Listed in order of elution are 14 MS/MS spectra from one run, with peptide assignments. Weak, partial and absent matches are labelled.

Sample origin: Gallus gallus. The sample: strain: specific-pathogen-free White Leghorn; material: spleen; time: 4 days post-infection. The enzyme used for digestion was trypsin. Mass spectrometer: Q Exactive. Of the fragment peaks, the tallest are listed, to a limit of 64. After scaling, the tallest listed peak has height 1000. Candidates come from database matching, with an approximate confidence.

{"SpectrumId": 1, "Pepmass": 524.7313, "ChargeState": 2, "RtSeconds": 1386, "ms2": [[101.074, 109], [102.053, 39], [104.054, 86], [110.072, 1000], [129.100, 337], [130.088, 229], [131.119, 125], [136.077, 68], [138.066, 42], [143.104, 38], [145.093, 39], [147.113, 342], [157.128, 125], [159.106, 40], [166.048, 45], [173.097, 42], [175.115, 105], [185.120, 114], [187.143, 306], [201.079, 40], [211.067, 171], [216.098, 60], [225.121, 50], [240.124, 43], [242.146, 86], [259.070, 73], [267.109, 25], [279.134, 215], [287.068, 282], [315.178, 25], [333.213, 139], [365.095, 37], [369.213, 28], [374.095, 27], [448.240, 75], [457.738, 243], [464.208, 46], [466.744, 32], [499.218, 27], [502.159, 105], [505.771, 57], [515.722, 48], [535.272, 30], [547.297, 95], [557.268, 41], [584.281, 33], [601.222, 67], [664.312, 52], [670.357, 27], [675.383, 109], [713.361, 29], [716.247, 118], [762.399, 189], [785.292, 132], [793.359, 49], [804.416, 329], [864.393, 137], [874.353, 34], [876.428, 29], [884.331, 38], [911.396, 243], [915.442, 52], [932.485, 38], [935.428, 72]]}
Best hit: HC[Methylthio]SQVDSVK
ID confidence: 99%
Alternatives: n/a
PTMs: methylthio (MMTS) blocking on C2; Elemental formula: C41H69N13O15S2; Theoretical neutral mass: 1047.4478 Da; Mass error: +0.3 ppm; Matched intensity: 39%; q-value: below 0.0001; Neutral mass: 1047.448 Da
Peak identities:
110.072	immonium H
130.088	y1-NH3
147.113	y1
216.098	internal-SQ
259.070	a2
333.213	y3
365.095	internal-C[Methylthio]SQ
374.095	b3
448.240	y4
502.159	b4
515.722	parent-H2O++
601.222	b5
716.247	b6
762.399	y7
911.396	y8

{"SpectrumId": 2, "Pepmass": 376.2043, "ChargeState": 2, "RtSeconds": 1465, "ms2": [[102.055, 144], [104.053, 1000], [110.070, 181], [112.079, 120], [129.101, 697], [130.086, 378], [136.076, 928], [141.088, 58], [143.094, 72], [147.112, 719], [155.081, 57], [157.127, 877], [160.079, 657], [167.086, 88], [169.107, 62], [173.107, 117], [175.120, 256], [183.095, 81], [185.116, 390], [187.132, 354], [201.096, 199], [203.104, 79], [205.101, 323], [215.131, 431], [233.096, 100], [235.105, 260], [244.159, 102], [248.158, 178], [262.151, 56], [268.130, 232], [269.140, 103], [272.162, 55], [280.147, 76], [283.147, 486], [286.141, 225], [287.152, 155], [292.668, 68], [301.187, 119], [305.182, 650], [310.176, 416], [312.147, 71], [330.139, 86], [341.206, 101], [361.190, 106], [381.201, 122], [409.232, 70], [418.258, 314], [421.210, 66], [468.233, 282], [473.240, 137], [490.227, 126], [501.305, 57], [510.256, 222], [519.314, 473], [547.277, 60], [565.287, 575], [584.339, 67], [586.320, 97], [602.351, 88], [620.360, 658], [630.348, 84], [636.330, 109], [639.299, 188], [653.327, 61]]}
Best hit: MTTIGTK
ID confidence: 99%
Alternatives: n/a
PTMs: none; Elemental formula: C31H58N8O11S; Theoretical neutral mass: 750.3946 Da; Mass error: -0.7 ppm; Matched intensity: 36%; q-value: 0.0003; Protein: Albumin (ALB, P19121); Neutral mass: 750.394 Da
Peak identities:
104.053	immonium M
129.101	y1-H2O
130.086	y1-NH3
147.112	y1
205.101	a2
233.096	b2
248.158	y2
272.162	internal-TIG
305.182	y3
418.258	y4
501.305	y5-H2O
519.314	y5
602.351	y6-H2O
620.360	y6

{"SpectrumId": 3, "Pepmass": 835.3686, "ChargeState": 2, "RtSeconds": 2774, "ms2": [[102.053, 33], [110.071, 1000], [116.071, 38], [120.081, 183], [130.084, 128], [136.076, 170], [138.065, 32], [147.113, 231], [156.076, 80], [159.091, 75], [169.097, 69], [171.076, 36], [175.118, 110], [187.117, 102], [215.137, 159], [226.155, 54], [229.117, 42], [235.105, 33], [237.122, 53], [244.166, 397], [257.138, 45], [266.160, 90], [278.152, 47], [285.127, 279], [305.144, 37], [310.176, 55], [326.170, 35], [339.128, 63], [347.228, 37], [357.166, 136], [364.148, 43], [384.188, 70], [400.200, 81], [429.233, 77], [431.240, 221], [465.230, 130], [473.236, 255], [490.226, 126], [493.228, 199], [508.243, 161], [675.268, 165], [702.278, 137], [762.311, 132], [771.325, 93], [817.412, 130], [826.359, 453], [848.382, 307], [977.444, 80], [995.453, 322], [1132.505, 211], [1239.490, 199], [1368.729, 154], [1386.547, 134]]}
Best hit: EGSTYHFSGTGDFHK
ID confidence: 90%
Alternatives: n/a
PTMs: none; Elemental formula: C74H100N20O25; Theoretical neutral mass: 1668.7168 Da; Mass error: +3.5 ppm; Matched intensity: 53%; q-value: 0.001; Protein: Fibrinogen alpha chain (FGA, P14448); Neutral mass: 1668.723 Da
Peak identities:
102.053	a1
110.071	immonium H
120.081	immonium F
130.084	y1-NH3
136.076	immonium Y
147.113	y1
235.105	internal-FS
266.160	y2-H2O
431.240	y3
675.268	b6
762.311	b14++
826.359	parent-H2O++
848.382	y8
977.444	y9-H2O
995.453	y9
1132.505	y10
1239.490	b12
1386.547	b13

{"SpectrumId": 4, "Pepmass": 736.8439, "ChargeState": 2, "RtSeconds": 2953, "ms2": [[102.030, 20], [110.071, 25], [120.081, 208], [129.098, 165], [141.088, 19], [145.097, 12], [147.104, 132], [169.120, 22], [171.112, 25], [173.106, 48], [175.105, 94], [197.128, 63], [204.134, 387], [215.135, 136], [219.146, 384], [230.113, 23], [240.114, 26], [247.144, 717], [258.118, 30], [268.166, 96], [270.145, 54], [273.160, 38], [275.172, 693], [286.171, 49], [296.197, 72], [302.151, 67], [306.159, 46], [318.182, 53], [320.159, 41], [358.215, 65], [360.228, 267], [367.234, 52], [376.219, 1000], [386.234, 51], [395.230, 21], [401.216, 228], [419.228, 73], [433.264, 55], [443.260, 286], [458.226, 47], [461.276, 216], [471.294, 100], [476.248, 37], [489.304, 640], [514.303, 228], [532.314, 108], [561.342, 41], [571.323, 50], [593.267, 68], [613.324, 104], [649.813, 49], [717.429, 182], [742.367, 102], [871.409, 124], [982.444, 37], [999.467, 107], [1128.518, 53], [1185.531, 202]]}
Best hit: SSLGEQEEGLHMR
ID confidence: 90%
Alternatives: n/a
PTMs: none; Elemental formula: C59H97N19O23S; Theoretical neutral mass: 1471.6725 Da; Mass error: +0.5 ppm; Matched intensity: 12%; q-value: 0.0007; Neutral mass: 1471.673 Da
Peak identities:
110.071	immonium H
270.145	b3-H2O
306.159	y2
593.267	y10++
613.324	y5
649.813	y11++
742.367	y6
871.409	y7
982.444	y8-NH3
999.467	y8
1128.518	y9
1185.531	y10

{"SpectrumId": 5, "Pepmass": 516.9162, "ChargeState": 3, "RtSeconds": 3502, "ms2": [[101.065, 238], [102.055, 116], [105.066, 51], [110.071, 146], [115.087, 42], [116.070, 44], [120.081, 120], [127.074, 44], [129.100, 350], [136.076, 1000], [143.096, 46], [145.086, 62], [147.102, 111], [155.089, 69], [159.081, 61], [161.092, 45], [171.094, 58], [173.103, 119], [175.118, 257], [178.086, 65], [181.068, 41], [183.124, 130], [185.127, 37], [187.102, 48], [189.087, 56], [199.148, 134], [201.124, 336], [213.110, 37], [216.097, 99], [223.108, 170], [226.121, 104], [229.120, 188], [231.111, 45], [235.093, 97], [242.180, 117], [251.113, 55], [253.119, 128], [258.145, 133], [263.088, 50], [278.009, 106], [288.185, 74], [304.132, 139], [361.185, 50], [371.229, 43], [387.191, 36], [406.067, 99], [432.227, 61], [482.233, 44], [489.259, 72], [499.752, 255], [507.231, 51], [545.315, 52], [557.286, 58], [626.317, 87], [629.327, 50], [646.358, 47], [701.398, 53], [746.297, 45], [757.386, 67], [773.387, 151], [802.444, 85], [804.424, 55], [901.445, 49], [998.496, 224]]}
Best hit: YSQATPQFHQWR
ID confidence: 99%
Alternatives: n/a
PTMs: none; Elemental formula: C71H97N21O19; Theoretical neutral mass: 1547.7270 Da; Mass error: -0.1 ppm; Matched intensity: 36%; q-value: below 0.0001; Protein: Vasodilator stimulated phosphoprotein (VASP, A0A8V0Y1D6); Neutral mass: 1547.727 Da
Peak identities:
110.071	immonium H
120.081	immonium F
136.076	immonium Y
175.118	y1
223.108	a2
489.259	y3
499.752	y7++
626.317	y4
773.387	y5
901.445	y6
998.496	y7

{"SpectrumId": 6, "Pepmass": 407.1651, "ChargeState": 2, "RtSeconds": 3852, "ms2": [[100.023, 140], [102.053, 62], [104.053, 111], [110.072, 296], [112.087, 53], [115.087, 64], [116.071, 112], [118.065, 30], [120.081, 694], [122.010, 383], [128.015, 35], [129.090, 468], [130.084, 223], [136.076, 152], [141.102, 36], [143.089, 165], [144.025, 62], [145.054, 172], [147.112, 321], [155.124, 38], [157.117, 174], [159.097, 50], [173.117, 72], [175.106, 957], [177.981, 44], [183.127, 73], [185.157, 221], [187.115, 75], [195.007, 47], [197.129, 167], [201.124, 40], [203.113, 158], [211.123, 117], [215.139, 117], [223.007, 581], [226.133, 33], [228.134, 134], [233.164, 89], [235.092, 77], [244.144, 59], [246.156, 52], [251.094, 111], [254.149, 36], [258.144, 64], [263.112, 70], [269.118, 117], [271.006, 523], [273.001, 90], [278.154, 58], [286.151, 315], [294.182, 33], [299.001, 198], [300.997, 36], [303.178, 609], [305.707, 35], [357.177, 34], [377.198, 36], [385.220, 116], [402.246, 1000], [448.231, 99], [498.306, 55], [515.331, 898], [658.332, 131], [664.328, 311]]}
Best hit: C[Methylthio]C[Methylthio]AVLGR
ID confidence: 70%
Alternatives: n/a
Neutral mass: 812.316 Da
Peak identities:
112.087	immonium R-NH3
122.010	a1
271.006	a2
299.001	b2
498.306	y5-NH3
515.331	y5
664.328	y6

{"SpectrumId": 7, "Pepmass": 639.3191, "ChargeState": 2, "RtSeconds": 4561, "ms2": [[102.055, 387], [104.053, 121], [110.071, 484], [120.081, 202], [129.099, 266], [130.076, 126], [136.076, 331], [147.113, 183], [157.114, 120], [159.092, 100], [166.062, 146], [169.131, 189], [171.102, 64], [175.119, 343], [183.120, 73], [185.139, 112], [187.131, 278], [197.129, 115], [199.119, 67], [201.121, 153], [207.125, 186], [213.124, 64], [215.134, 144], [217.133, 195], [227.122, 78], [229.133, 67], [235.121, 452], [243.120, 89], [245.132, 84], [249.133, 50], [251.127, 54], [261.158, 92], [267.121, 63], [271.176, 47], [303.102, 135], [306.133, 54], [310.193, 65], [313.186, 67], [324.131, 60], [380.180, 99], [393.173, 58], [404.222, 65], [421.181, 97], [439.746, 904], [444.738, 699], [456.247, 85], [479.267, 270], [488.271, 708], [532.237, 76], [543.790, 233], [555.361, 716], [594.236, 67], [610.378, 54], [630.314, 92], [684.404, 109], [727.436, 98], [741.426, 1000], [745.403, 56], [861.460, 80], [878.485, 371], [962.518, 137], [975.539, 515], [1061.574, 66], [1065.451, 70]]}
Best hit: [Acetyl]-MEPHGEPGLLR
ID confidence: 99%
Alternatives: n/a
PTMs: acetylation on the N-terminus; Elemental formula: C55H88N16O17S; Theoretical neutral mass: 1276.6234 Da; Mass error: +0.2 ppm; Matched intensity: 58%; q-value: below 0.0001; Protein: Tumor protein D52 (TPD52, Q5ZHP4); Neutral mass: 1276.624 Da
Peak identities:
102.055	immonium E
104.053	immonium M
110.071	immonium H
175.119	y1
207.125	internal-PH-CO
235.121	internal-PH
271.176	y2-NH3
303.102	b2
324.131	internal-HGE
421.181	internal-EPHG
439.746	y8++
479.267	y9-H2O++
488.271	y9++
543.790	y10-H2O++
555.361	y5
594.236	b5
630.314	parent-H2O++
684.404	y6
741.426	y7
861.460	y8-NH3
878.485	y8
975.539	y9

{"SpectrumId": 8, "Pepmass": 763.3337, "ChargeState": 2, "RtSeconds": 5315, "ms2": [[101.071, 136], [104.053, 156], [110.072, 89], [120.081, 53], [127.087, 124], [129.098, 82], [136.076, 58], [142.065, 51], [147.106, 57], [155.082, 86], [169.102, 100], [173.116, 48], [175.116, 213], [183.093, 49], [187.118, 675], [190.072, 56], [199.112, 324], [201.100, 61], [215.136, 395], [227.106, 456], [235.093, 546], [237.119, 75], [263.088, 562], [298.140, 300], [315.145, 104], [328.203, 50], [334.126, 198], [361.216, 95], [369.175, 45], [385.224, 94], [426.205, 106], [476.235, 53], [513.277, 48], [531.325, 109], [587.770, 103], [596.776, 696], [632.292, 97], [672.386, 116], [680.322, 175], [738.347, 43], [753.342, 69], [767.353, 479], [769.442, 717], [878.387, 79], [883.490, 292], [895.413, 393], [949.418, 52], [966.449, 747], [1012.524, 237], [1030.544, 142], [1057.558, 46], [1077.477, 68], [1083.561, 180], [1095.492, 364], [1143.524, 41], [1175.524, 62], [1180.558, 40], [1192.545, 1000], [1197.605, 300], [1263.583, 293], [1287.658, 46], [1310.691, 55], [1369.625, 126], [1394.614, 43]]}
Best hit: MMAPEAQSC[Methylthio]GLVSR
ID confidence: 99%
Alternatives: n/a
PTMs: methylthio (MMTS) blocking on C9; Elemental formula: C60H104N18O20S4; Theoretical neutral mass: 1524.6557 Da; Mass error: -1.9 ppm; Matched intensity: 55%; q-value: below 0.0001; Protein: Delta(3,5)-Delta(2,4)-dienoyl-CoA isomerase, mitochondrial (ECH1, A0A8V0Y2T0); Neutral mass: 1524.653 Da
Peak identities:
101.071	immonium Q
104.053	immonium M
175.116	y1
235.093	a2
263.088	b2
298.140	internal-APE
334.126	b3
361.216	y3
369.175	internal-APEA
531.325	y5
587.770	y11-H2O++
596.776	y11++
632.292	y12++
680.322	y6
767.353	y7
878.387	y8-NH3
895.413	y8
949.418	y9-NH3
966.449	y9
1077.477	y10-H2O
1095.492	y10
1175.524	y11-NH3
1192.545	y11
1263.583	y12
1394.614	y13
Probable co-eluting peptide: TLINAENPPMAVVR [z=2] - y6 672.386, y7 769.442, y9 1012.524, y10 1083.561, y11 1197.605, y12 1310.691

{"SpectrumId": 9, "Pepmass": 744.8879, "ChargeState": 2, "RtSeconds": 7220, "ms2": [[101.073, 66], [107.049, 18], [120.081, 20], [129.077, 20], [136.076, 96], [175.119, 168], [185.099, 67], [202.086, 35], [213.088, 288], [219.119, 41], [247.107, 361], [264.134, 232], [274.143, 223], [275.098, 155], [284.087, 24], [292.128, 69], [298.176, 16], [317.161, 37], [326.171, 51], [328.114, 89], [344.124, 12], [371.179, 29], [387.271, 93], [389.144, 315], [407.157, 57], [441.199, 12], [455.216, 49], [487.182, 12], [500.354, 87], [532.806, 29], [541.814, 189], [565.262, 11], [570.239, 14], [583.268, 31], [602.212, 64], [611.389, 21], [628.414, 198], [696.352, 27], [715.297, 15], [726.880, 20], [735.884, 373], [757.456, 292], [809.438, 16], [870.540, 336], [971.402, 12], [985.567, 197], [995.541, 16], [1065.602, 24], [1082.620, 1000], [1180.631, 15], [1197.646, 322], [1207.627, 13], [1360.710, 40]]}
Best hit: QYDPDLEQLLVR
ID confidence: 99%
Alternatives: n/a
PTMs: none; Elemental formula: C66H105N17O22; Theoretical neutral mass: 1487.7620 Da; Mass error: -0.5 ppm; Matched intensity: 81%; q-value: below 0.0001; Protein: Transgelin (TAGLN2, A0A8V1ALH2); Neutral mass: 1487.761 Da
Peak identities:
101.073	a1
136.076	immonium Y
175.119	y1
213.088	internal-DP
264.134	a2
292.128	b2
326.171	internal-PDL
328.114	internal-DPD
387.271	y3
389.144	b3-H2O
407.157	b3
441.199	internal-DPDL
455.216	internal-PDLE
487.182	b4-NH3
500.354	y4
532.806	y9-H2O++
541.814	y9++
583.268	internal-PDLEQ
602.212	b5-NH3
611.389	y5-NH3
628.414	y5
696.352	internal-PDLEQL
715.297	b6-NH3
735.884	parent-H2O++
757.456	y6
870.540	y7
971.402	b8-H2O
985.567	y8
1065.602	y9-NH3
1082.620	y9
1180.631	y10-NH3
1197.646	y10
1360.710	y11

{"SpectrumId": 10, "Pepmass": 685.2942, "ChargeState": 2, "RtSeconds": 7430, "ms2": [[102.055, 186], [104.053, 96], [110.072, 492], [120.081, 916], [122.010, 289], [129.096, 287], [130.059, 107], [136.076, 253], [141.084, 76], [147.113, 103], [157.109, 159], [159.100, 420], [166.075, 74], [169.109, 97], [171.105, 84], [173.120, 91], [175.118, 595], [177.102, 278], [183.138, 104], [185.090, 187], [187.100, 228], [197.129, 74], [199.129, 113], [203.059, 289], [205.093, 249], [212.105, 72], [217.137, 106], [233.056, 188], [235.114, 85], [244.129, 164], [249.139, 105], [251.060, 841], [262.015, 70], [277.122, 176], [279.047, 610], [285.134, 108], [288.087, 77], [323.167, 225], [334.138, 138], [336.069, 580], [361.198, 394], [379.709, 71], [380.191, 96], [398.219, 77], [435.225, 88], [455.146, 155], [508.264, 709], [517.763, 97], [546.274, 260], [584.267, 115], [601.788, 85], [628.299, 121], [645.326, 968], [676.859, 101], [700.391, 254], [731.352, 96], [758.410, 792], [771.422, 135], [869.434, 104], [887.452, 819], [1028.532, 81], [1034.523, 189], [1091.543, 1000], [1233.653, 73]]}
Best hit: C[Methylthio]EGFELHFWR
ID confidence: 99%
Alternatives: n/a
PTMs: methylthio (MMTS) blocking on C1; Elemental formula: C63H84N16O15S2; Theoretical neutral mass: 1368.5743 Da; Mass error: -0.4 ppm; Matched intensity: 61%; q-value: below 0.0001; Protein: Testin (TES, Q90YH9); Neutral mass: 1368.574 Da
Peak identities:
102.055	immonium E
110.072	immonium H
120.081	immonium F
122.010	a1
157.109	y1-H2O
175.118	y1
279.047	b2
285.134	internal-HF
334.138	internal-EGF
336.069	b3
361.198	y2
379.709	y5++
380.191	internal-ELH
398.219	internal-LHF
435.225	y6-H2O++
508.264	y3
517.763	y7++
546.274	y8++
601.788	y9-H2O++
628.299	y4-NH3
645.326	y4
758.410	y5
869.434	y6-H2O
887.452	y6
1034.523	y7
1091.543	y8

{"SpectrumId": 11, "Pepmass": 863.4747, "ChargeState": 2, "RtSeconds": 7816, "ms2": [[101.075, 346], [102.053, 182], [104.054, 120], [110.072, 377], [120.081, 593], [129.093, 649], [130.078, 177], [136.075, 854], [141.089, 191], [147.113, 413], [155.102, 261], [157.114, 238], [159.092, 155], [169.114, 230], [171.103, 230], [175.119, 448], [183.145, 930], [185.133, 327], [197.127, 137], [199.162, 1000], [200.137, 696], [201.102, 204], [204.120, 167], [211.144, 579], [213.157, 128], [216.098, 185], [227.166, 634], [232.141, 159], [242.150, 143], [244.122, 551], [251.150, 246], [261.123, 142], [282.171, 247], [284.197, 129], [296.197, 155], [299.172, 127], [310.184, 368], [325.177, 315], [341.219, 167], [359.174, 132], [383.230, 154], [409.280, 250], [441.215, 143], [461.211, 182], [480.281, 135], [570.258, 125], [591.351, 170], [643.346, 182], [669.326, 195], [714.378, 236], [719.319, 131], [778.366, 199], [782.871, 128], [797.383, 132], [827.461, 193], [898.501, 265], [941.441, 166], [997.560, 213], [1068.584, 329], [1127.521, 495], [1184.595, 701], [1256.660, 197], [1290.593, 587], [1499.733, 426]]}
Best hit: LINESTAVALAYGIYK
ID confidence: 90%
Alternatives: n/a
PTMs: none; Elemental formula: C80H128N18O24; Theoretical neutral mass: 1724.9349 Da; Mass error: -0.0 ppm; Matched intensity: 14%; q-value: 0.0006; Protein: Heat shock 70 kDa protein 4 (HSPA4, A0A1D5PPF8); Neutral mass: 1724.935 Da
Peak identities:
136.075	immonium Y
147.113	y1
341.219	b3
480.281	y4
643.346	y5
714.378	y6
827.461	y7
898.501	y8
997.560	y9

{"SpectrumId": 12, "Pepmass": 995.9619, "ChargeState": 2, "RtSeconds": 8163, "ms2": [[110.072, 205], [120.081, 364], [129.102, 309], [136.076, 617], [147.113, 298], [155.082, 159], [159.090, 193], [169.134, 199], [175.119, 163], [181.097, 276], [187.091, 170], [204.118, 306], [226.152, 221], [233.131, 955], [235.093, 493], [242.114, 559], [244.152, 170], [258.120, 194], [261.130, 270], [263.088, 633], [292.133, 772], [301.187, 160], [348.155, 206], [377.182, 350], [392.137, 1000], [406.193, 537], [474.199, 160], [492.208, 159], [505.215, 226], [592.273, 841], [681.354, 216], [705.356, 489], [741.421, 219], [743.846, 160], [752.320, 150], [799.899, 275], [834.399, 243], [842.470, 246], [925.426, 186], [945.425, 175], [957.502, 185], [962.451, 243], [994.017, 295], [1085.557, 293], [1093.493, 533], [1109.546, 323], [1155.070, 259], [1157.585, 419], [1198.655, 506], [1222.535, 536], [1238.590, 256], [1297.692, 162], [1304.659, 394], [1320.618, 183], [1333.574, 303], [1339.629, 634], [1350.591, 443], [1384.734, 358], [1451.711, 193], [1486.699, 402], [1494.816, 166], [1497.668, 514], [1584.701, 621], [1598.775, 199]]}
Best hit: C[Methylthio]LELFTELAEDKENYK
ID confidence: 99%
Alternatives: n/a
PTMs: methylthio (MMTS) blocking on C1; Elemental formula: C87H135N19O30S2; Theoretical neutral mass: 1989.9064 Da; Mass error: +1.4 ppm; Matched intensity: 23%; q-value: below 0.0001; Neutral mass: 1989.909 Da
Peak identities:
120.081	immonium F
129.102	y1-H2O
136.076	immonium Y
147.113	y1
235.093	a2
263.088	b2
505.215	b4
681.354	y5
925.426	y7
1109.546	y9
1238.590	y10
1339.629	y11
1486.699	y12

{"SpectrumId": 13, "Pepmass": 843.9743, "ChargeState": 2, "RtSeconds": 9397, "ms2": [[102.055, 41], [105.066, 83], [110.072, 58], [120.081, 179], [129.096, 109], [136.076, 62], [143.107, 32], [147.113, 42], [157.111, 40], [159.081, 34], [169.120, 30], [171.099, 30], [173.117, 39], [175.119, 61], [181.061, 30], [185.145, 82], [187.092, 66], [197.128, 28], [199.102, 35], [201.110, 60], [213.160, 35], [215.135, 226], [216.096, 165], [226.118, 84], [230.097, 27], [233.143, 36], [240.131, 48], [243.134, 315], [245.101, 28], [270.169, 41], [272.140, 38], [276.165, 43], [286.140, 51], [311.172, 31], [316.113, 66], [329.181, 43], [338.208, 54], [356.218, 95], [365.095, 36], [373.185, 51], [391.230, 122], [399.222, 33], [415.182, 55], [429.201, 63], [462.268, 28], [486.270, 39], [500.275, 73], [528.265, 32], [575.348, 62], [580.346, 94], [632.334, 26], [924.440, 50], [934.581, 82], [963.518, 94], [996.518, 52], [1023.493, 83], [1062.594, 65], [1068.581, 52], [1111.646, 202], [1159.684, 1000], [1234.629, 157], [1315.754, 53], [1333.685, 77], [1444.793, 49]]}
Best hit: IEEGVPQFLVILSSR
ID confidence: 99%
Alternatives: n/a
PTMs: none; Elemental formula: C77H127N19O23; Theoretical neutral mass: 1685.9352 Da; Mass error: -0.7 ppm; Matched intensity: 53%; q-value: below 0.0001; Protein: Collagen alpha-3(VI) chain (COL6A3, P15989); Neutral mass: 1685.934 Da
Peak identities:
102.055	immonium E
120.081	immonium F
175.119	y1
197.128	internal-VP
213.160	internal-LV
215.135	a2
226.118	internal-PQ
243.134	b2
286.140	internal-EGV
316.113	internal-EEG
373.185	internal-PQF
415.182	internal-EEGV
429.201	b4
462.268	y4
486.270	internal-PQFL
500.275	a5
528.265	b5
575.348	y5
580.346	y10++
934.581	y8
996.518	b9-NH3
1159.684	y10
1315.754	y12
1444.793	y13

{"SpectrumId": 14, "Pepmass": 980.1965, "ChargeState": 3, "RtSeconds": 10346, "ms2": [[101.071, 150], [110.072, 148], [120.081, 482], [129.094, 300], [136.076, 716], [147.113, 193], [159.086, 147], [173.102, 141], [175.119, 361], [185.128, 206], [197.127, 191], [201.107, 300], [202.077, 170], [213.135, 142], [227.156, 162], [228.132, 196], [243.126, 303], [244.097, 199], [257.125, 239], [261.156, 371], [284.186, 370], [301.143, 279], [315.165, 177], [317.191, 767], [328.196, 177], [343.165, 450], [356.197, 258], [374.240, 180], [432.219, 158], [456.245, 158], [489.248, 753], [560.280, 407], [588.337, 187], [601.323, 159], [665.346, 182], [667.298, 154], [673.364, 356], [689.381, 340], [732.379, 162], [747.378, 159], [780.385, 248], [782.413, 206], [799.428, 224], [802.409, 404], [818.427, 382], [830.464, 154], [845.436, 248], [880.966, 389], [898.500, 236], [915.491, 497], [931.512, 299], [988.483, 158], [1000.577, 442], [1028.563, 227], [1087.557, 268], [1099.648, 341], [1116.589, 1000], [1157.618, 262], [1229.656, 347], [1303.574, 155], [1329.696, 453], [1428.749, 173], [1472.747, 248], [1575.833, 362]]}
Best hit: NSVNSLLAVINDLLDQLGQLETVDLNK
ID confidence: 90%
Alternatives: n/a
PTMs: none; Elemental formula: C127H216N34O45; Theoretical neutral mass: 2937.5659 Da; Mass error: +0.6 ppm; Matched intensity: 25%; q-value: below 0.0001; Neutral mass: 2937.568 Da
Peak identities:
101.071	immonium Q
147.113	y1
261.156	y2
315.165	internal-NSL
374.240	y3
456.245	internal-INDL
588.337	y5
689.381	y6
782.413	b8-NH3
799.428	b8
818.427	y7
898.500	b9
931.512	y8
1116.589	y10
1229.656	y11
1472.747	y13